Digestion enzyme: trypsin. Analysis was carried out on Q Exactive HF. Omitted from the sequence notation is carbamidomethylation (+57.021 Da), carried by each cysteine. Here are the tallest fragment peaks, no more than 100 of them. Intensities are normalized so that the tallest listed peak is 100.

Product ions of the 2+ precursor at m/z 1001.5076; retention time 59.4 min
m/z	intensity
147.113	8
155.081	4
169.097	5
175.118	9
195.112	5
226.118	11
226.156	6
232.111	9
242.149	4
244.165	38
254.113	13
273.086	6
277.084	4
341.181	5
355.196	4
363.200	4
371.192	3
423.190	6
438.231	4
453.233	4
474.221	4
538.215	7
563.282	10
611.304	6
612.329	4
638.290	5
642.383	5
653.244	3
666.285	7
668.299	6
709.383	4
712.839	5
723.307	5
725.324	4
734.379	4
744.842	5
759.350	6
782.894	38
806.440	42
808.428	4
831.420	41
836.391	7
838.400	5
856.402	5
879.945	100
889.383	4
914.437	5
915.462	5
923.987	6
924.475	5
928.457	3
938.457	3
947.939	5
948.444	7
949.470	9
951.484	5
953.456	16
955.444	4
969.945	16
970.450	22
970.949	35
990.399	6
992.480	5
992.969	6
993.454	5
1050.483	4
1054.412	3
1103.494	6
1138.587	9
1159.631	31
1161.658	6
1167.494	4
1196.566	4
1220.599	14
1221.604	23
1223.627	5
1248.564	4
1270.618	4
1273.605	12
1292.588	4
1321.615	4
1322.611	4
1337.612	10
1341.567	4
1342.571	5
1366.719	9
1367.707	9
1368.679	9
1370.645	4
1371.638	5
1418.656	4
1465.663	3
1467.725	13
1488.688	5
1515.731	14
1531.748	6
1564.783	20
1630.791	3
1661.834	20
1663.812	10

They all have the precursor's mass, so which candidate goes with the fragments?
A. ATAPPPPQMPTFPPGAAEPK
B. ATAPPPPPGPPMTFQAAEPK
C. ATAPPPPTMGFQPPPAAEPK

Candidate C.

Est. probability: 0.99
Interpreted peaks: 147.11 y1 | 155.08 b2-H2O | 226.12 b3-H2O | 226.16 y2-H2O | 244.17 y2 | 341.18 b4 | 355.20 y3-H2O | 363.20 internal-APPP | 438.23 b5 | 563.28 internal-PPPAAE | 612.33 y6 | 709.38 y7 | 782.89 y15 2+ | 806.44 y8 | 831.42 y16 2+ | 879.95 y17 2+ | 915.46 y18 2+ | 1138.59 y11 | 1196.57 b12 | 1467.73 y14 | 1564.78 y15 | 1661.83 y16